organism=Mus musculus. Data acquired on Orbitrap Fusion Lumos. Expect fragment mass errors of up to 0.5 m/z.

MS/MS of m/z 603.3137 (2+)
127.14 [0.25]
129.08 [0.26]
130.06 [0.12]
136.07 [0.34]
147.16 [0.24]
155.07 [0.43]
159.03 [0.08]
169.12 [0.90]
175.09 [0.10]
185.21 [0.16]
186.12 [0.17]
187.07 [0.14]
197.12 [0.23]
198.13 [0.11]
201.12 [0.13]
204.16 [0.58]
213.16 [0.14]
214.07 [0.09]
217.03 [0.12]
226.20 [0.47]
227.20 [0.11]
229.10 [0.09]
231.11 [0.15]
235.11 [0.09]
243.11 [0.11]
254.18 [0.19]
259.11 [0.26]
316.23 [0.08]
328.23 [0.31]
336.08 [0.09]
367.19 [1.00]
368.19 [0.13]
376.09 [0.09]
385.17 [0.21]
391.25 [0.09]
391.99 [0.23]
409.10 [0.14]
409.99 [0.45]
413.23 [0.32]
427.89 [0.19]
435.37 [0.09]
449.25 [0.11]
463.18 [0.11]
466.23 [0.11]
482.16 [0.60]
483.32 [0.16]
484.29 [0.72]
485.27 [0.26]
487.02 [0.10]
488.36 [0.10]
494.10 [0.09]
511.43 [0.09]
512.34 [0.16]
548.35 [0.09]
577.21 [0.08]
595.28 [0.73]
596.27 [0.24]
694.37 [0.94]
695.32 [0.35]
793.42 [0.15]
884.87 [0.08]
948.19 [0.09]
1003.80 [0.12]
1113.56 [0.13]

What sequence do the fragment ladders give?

The precursor has m/z 603.3137 and charge 2+, which gives a neutral mass of 1204.613 Da.

The y series is read from the C-terminus and starts from water plus a proton (19.018):
y1 147.16: +128.14 = K/Q
y2 204.16: +57.00 = G
y3 367.19: +163.03 = Y
y4 482.16: +114.97 = D
y5 595.28: +113.12 = L/I
y6 694.37: +99.09 = V
y7 793.42: +99.05 = V
End of the y ladder to MH+: 412.20 = an unresolved gap

Beginning at a proton (1.007), read the b ions from the N-terminus:
b2 259.11: +258.10 = maybe E + E
b3 316.23: +57.12 = G
b4 413.23: +97.00 = P
b5 512.34: +99.11 = V

These singly charged ions give only part of the sequence: [258.10 Da]GPVVLDYG(K/Q). Each L may be isoleucine.

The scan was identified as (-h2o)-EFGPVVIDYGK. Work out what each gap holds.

258.10 Da is (-h2o)-EF, whose residues add up to 258.100.
Its calculated mass is 1204.613 Da, and the precursor gives 1204.613.

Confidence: almost certain
Interpreted peaks: 129.08: y1-H2O; 136.07: immonium Y; 147.16: y1; 186.12: y2-H2O; 204.16: y2; 231.11: a2; 259.11: b2; 316.23: b3; 367.19: y3; 368.19: y3 isotope; 385.17: a4; 413.23: b4; 482.16: y4; 483.32: y4 isotope; 512.34: b5; 595.28: y5; 596.27: y5 isotope; 694.37: y6; 695.32: y6 isotope; 793.42: y7